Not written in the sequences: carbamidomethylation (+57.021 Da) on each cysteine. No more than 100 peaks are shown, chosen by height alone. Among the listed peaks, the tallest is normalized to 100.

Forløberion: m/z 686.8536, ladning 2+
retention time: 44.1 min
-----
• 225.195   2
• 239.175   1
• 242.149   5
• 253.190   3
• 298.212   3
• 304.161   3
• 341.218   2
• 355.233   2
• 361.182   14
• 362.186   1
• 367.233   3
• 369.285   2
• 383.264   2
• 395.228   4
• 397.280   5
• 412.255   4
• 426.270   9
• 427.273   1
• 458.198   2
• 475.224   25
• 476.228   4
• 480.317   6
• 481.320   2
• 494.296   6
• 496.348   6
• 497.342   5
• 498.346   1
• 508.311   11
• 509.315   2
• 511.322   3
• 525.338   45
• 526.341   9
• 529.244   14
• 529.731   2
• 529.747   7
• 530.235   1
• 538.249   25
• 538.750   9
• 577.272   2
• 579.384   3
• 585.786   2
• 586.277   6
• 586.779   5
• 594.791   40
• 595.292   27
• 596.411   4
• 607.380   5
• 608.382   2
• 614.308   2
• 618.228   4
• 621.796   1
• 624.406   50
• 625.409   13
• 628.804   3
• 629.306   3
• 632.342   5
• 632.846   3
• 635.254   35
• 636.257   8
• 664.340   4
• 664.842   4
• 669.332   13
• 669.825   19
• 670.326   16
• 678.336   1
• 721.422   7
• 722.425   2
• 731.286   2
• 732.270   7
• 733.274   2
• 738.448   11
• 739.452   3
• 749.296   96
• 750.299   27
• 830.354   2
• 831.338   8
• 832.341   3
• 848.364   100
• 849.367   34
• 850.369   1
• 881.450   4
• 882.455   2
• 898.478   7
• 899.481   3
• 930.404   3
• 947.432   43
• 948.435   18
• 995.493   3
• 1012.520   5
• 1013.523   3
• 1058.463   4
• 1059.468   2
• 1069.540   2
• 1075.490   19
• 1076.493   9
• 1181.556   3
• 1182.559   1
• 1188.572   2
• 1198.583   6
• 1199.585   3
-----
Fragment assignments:
ion	m/z
y7	848.364
y6	749.296
b6	624.406
b5	525.338
y8	947.432
y10++	594.791
y5	635.254
y7 isotope	849.367
y6 isotope	750.299
y10++ isotope	595.292
y9++	538.249
y4	475.224
y9	1075.490
y8 isotope	948.435
y3	361.182
y9-H2O++	529.244
b6 isotope	625.409
b5-NH3	508.311
b7	738.448
y9++ isotope	538.750
y9 isotope	1076.493
b4	426.270
b5 isotope	526.341
y5 isotope	636.257
y7-NH3	831.338
b8	898.478
y6-NH3	732.270
b7-NH3	721.422
y9-H2O++ isotope	529.747
y10-NH3++	586.277
b11	1198.583
internal-IQ	242.149
b9	1012.520
y10-NH3++ isotope	586.779
b6-NH3	607.380
a5	497.342
y5-NH3	618.228
y9-NH3	1058.463
b8-NH3	881.450
y4 isotope	476.228
a6	596.411
b11 isotope	1199.585
y2	304.161
b3	298.212
b8 isotope	899.481
y8-NH3	930.404
y7-NH3 isotope	832.341
b7 isotope	739.452
b9 isotope	1013.523
b11-NH3	1181.556
b9-NH3	995.493
y6-H2O	731.286
y9-NH3++	529.731
b5-NH3 isotope	509.315
b10	1069.540
b8-NH3 isotope	882.455
y7-H2O	830.354
internal-IQV	341.218
y6-NH3 isotope	733.274
b7-NH3 isotope	722.425
y4-NH3	458.198
y9-NH3 isotope	1059.468
internal-LIQ	355.233
y10	1188.572
y10-H2O++	585.786
b6-NH3 isotope	608.382
b4 isotope	427.273
y7 2nd isotope	850.369
y3 isotope	362.186
b11-NH3 isotope	1182.559
p-NH3++	678.336
a5 isotope	498.346
y9-NH3++ isotope	530.235
Candidate: ALIQVVNCNGER
Assignment confidence: high
Modified residues: only the fixed ones
Formula: C56H97N19O19S
Precursor mass error: -0.2 ppm
Explained intensity: 87%
Backbone bonds with an ion: 10 of 11
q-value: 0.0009
Neutral mass: 1371.693 Da
Order not fixed by the main ion series: A1-L2

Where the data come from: Enzyme: trypsin. Acquired on LTQ Orbitrap with CID.